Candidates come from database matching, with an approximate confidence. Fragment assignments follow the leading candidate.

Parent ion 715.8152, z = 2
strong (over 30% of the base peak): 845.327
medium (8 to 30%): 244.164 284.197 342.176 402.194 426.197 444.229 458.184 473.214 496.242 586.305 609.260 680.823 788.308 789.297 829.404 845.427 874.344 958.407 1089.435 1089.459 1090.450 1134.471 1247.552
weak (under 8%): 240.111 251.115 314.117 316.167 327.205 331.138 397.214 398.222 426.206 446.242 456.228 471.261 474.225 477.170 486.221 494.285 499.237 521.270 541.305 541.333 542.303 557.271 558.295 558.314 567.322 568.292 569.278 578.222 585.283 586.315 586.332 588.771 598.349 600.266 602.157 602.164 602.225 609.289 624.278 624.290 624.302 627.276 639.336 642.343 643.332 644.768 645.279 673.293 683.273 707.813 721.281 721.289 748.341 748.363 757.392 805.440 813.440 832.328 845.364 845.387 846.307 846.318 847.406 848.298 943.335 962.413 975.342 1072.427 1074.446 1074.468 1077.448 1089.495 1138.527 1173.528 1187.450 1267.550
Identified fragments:
244.164	y2
342.176	b4
444.229	AQMI internal
473.214	b5
568.292	b6-H2O
569.278	b6-NH3
586.305	b6
602.164	GWY(ph)D internal
602.225	y4
609.260	y9++
643.332	b7
644.768	y10++
788.308	y5
829.404	b8
845.327	y6
958.407	y7
1072.427	b9
1089.459	y8
1187.450	b10
Leading candidate: AAAQMIGWY(ph)DPK (99%)
Modifications: phosphorylation on Y9; Chemical formula: C62H92N15O20PS; Monoisotopic mass: 1429.6101 Da; Matched intensity: 36%; Bond coverage: 9 of 11; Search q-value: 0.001; Observed mass: 1429.616 Da; Specificity: one end was not made by the enzyme

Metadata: The sample was taken from Homo sapiens. Sample conditions: strain: HEK293T; material: cell lysate; extract: TiO2 phosphopeptide enrichment. Digestion of the proteins employed trypsin.